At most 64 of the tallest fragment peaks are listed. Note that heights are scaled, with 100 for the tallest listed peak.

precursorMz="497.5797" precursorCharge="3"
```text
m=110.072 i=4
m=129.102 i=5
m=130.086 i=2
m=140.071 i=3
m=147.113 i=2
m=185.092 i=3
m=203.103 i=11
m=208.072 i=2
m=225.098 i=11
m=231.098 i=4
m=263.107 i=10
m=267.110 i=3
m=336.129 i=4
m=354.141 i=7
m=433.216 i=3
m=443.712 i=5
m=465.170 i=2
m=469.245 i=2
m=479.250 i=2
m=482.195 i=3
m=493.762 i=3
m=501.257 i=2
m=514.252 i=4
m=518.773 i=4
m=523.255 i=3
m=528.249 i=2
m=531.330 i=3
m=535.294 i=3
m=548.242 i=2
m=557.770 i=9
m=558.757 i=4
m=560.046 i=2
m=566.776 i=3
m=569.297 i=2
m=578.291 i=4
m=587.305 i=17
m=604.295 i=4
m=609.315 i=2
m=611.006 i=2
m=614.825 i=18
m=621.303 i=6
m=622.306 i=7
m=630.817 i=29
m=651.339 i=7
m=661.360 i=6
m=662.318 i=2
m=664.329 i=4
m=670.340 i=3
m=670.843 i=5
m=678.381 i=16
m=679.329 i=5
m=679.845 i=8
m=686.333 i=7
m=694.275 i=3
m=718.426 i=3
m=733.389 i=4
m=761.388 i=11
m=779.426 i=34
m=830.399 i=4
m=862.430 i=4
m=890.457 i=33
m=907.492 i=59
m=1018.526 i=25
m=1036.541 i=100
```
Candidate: TESHEQTFRVEK
P(correct): 0.99
Theoretical neutral mass: 1489.7161 Da | Precursor mass error: +0.8 ppm | Explained intensity: 60% | Protein match: Factor VII-activating protease (Habp2, Q8K0D2) | Location: 381-392 | Measured neutral mass: 1489.717 Da
Explained peaks:
| m/z | ion |
|---|---|
| 1036.54 | y8 |
| 907.49 | y7 |
| 630.82 | y10(2+) |
| 1018.53 | y8-H2O |
| 587.31 | y9(2+) |
| 678.38 | y5 |
| 225.10 | int(SH) |
| 203.10 | a2 |
| 686.33 | y11-H2O(2+) |
| 354.14 | int(ESH) |
| 622.31 | y10-NH3(2+) |
| 661.36 | y5-NH3 |
| 129.10 | y1-H2O |
| 518.77 | y8(2+) |
| 231.10 | b2 |
| 336.13 | int(ESH-H2O) |
| 578.29 | y9-H2O(2+) |
| 558.76 | b9(2+) |
| 110.07 | immonium H |
| 694.28 | b6-H2O |
| 482.20 | int(SHEQ) |
| 267.11 | int(HE) |
| 531.33 | y4 |
| 147.11 | y1 |
| 130.09 | y1-NH3 |

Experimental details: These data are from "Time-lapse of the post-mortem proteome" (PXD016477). In terms of species, the sample is from Mus musculus. Experimental condition: strain: CBB6F1; material: mandible (dentary); genotype: wild type; treatment: post-mortem at 21 °C; time: 24 h post-mortem. The protein sample was treated with trypsin for digestion. MS instrument: Q Exactive.